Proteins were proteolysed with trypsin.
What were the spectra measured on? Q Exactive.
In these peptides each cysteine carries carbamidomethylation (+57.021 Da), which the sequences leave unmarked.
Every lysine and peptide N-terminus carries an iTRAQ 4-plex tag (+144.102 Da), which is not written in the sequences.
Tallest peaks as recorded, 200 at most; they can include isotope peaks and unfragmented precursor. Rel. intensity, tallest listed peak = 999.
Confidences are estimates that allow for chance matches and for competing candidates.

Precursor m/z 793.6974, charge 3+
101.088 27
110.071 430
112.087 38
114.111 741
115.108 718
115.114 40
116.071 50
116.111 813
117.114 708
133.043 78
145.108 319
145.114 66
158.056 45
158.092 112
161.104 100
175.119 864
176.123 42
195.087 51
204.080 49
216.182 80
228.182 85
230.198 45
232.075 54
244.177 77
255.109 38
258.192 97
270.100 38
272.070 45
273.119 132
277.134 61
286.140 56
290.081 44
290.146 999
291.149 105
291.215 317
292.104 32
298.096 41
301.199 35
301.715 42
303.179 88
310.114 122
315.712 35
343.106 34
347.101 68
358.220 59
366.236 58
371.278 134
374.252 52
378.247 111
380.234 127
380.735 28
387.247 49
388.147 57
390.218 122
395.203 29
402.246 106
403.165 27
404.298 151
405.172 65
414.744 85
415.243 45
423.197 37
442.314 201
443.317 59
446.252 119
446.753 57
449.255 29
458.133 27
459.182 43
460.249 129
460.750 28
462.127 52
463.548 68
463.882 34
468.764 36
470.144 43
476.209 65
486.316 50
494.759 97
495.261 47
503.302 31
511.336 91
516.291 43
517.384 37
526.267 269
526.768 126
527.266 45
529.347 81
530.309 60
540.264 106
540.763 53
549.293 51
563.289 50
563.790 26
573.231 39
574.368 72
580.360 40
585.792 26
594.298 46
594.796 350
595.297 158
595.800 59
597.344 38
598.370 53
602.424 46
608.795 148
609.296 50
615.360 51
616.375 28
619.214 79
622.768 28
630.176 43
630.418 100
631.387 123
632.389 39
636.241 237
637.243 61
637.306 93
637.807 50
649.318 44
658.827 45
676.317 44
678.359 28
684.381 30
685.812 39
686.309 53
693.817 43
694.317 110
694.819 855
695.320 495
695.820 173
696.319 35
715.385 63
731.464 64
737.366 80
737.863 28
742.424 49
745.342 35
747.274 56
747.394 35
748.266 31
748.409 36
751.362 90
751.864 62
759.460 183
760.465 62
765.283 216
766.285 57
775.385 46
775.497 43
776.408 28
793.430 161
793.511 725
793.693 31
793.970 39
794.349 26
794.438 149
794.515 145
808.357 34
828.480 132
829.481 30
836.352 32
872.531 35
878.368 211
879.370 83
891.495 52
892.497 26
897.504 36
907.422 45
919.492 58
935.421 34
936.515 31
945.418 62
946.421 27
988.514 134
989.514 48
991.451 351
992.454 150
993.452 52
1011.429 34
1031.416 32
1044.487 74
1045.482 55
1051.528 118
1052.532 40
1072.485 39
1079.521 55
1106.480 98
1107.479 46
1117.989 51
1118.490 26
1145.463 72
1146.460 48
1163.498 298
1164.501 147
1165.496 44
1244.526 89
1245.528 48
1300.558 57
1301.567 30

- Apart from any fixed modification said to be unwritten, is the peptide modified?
  No reportable modification.

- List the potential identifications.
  {"VNKECCHGDLLECADDR": "99%"}

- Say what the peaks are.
  y1 = 175.119; y2 = 290.146; y3 = 405.172; y4 = 476.209; y5 = 636.241; y6 = 765.283; y7 = 878.368; y8 = 991.451; y9 = 1106.480; y10 = 1163.498; y11 = 1300.558; y15^2 = 1011.429; b1 = 244.177; b2 = 358.220; b3 = 630.418; b3^2 = 315.712; b4 = 759.460; b4^2 = 380.234; b5 = 919.492; b5^2 = 460.249; b6 = 1079.521; b6^2 = 540.264; b7^2 = 608.795; b8^2 = 637.306; b9^2 = 694.819; b10^2 = 751.362; y1-17 = 158.092; y2-17 = 273.119; y3-17 = 388.147; y4-17 = 459.182; y5-17 = 619.214; y5-17^2 = 310.114; y6-18 = 747.274; b9-18^2 = 685.812; b9-17^2 = 686.309; a1 = 216.182; a3 = 602.424; a4 = 731.464; a5 = 891.495; a6 = 1051.528; parent^3 = 793.693; int. HG = 195.087; int. CA-28 = 204.080; int. CA = 232.075; int. CH-28 = 270.100; int. EC-18 = 272.070; int. GDL = 286.140; int. EC = 290.081; int. CH = 298.096; int. CAD = 347.101; int. KE-28 = 374.252; int. NK = 387.247; int. KE = 402.246; int. LEC = 403.165; int. HGDL = 423.197; int. CADD = 462.127; int. CHGD = 470.144; int. NKE = 516.291; int. NKEC = 676.317; immonium H = 110.071; immonium R-17 = 112.087; immonium C(cam) = 133.043; intact tag = 145.108; reporter = 114.111; reporter = 115.108; reporter = 115.114; reporter = 116.111; reporter = 117.114; y1+i = 176.123; y2+i = 291.149; b4^2+i = 380.735; b5^2+i = 460.750; b6^2+i = 540.763; b7^2+i = 609.296; y5+i = 637.243; b8^2+i = 637.807; b9^2+i = 695.320; b9^2+2i = 695.820; b9^2+3i = 696.319; b10^2+i = 751.864; b4+i = 760.465; y6+i = 766.285; y7+i = 879.370; a5+i = 892.497; y8+i = 992.454; y8+2i = 993.452; a6+i = 1052.532; y9+i = 1107.479; y10+i = 1164.501; y10+2i = 1165.496; y11+i = 1301.567

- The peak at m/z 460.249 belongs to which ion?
  The peak at m/z 460.249 comes from b5^2, that is, the first 5 residues (VNKEC), charge 2+.

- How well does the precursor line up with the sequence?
  The calculated m/z comes out at 793.6958, for an error of +2.0 ppm.

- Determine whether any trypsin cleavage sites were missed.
  Missed sites: 1, after K3.